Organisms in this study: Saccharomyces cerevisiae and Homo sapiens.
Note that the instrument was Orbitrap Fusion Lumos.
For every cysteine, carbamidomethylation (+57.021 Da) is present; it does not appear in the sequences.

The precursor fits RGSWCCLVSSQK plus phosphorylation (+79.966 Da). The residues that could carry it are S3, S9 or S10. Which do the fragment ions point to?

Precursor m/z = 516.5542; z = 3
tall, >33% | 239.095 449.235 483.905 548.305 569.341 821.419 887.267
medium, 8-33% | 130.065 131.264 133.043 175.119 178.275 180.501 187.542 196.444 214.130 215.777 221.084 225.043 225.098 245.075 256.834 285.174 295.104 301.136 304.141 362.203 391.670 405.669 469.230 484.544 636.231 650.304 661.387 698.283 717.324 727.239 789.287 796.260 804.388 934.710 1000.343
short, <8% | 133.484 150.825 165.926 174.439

Localized to S3: RGS(+79.97)WCCLVSSQK. Placement on S3 fits y4 at 449.235, y5 at 548.305 and y7 at 821.419; placement on S9 does not. y4 at 449.235, y5 at 548.305 and y7 at 821.419: consistent with S3, not with S10.

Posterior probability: 99%
Marked peaks: y5 (548.305), y4 (449.235), y7 (821.419), b6 (887.267), y6 (661.387), b4-H3PO4 (469.230), y3 (362.203), b5 (727.239), b2 (214.130), b6-H3PO4 (789.287), y7-NH3 (804.388), Imm-C(cam) (133.043)